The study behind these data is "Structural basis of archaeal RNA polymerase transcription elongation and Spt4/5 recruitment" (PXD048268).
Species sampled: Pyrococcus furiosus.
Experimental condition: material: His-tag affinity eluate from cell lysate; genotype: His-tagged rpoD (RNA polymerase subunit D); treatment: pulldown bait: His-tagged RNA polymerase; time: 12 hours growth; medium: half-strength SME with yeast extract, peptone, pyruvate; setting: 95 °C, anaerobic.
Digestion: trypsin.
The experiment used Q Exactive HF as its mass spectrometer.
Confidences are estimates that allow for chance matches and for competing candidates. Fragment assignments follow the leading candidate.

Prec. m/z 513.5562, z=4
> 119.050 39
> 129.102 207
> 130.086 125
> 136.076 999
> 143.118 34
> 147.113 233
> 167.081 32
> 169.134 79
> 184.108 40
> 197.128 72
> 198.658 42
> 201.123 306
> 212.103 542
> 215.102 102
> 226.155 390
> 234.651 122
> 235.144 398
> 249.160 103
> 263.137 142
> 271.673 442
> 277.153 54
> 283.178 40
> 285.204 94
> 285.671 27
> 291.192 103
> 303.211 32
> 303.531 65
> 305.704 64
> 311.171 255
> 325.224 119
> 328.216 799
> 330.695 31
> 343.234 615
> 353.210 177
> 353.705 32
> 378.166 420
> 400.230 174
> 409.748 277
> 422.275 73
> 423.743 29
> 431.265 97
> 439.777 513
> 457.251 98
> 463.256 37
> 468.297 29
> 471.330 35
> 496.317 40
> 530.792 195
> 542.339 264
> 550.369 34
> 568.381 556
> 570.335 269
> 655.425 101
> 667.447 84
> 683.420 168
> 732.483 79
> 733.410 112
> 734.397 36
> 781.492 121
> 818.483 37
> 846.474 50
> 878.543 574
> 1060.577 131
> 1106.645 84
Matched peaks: 136.076 = imm. Y | 343.234 = y3 | 878.543 = y8 | 568.381 = y5 | 212.103 = int. PN | 439.777 = y8 2+ | 378.166 = int. YVD | 235.144 = int. YV-CO | 226.155 = int. PK | 570.335 = b5 | 542.339 = a5 | 311.171 = int. PNV | 147.113 = y1 | 129.102 = y1-H2O | 530.792 = b9 2+ | 400.230 = b3 | 683.420 = b6 | 263.137 = int. YV | 1060.577 = b9 | 130.086 = y1-NH3 | 781.492 = y7 | 325.224 = y3-H2O | 733.410 = b13-H2O 2+ | 249.160 = int. LY-CO | 215.102 = int. VD | 655.425 = a6 | 457.251 = b4 | 431.265 = y8-NH3 2+ | 285.204 = b2 | 667.447 = y6 | 1106.645 = y10 | 169.134 = int. VP-CO | 422.275 = int. VPKP | 197.128 = int. VP | 277.153 = int. LY | 846.474 = b7 | 184.108 = int. PN-CO | 496.317 = y9 2+ | 818.483 = a7 | 471.330 = y4 | 423.743 = b7 2+ | 285.671 = b5 2+
Candidates, best first: {"RKDGILYVDIPNVPKPVK": 0.99}
Formula: C95H159N25O25
Calculated mass: 2050.1939 Da
Intensity explained: 76%
Cleavages seen: 15 of 17
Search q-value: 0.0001
Protein: DNA-directed RNA polymerase subunit beta (PF1564, Q8U0M3)
Location: 207-224
Organism: Pyrococcus furiosus
Neutral mass: 2050.196 Da